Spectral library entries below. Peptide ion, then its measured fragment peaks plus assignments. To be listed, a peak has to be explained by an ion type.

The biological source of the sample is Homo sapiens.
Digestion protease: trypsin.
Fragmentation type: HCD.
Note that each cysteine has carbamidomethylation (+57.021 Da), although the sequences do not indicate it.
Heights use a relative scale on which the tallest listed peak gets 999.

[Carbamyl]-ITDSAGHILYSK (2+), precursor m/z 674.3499
110.072 <81> imm. H
129.102 <999> a1
130.087 <61> y1-NH3
136.076 <128> imm. Y
147.113 <252> y1
157.097 <606> b1
216.135 <53> y2-H2O
217.082 <49> int. TD
234.145 <378> y2
240.134 <65> b2-H2O
258.144 <138> b2
304.115 <69> int. TDS
373.170 <75> b3
397.207 <290> y3
442.195 <87> b4-H2O
460.205 <58> b4
488.266 <193> y9(2+)
510.292 <225> y4
545.781 <173> y10(2+)
587.303 <136> y11-H2O(2+)
596.304 <692> y11(2+)
623.377 <101> y5
665.344 <136> prec-H2O(2+)
665.839 <214> prec-NH3(2+)
725.319 <122> b7
760.434 <107> y6
817.456 <290> y7
838.403 <111> b8
888.495 <190> y8
951.494 <167> b9
975.525 <251> y9
1090.553 <326> y10
1114.558 <89> b10
1191.602 <386> y11
Certainty: 99%

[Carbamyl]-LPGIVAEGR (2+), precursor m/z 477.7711
102.055 <15> imm. E
112.087 <15> imm. R-NH3
127.087 <106> int. PG-CO
129.102 <216> a1
143.118 <21> int. GI-CO
155.081 <673> int. PG
157.097 <53> b1
158.093 <25> y1-NH3
171.113 <25> int. GI
175.119 <63> y1
185.165 <46> int. IV-CO
213.160 <29> int. IV
215.114 <20> y2-NH3
232.140 <216> y2
254.149 <18> b2
268.165 <410> int. PGI
270.181 <15> int. GIV
311.171 <39> b3
361.183 <101> y3
367.234 <85> int. PGIV
390.722 <13> y8-H2O(2+)
399.727 <887> y8(2+)
415.193 <17> y4-NH3
432.220 <542> y4
438.270 <20> int. PGIVA
514.262 <17> y5-NH3
531.288 <999> y5
567.314 <22> int. PGIVAE
644.372 <290> y6
701.393 <964> y7
798.446 <410> y8
Certainty: 99%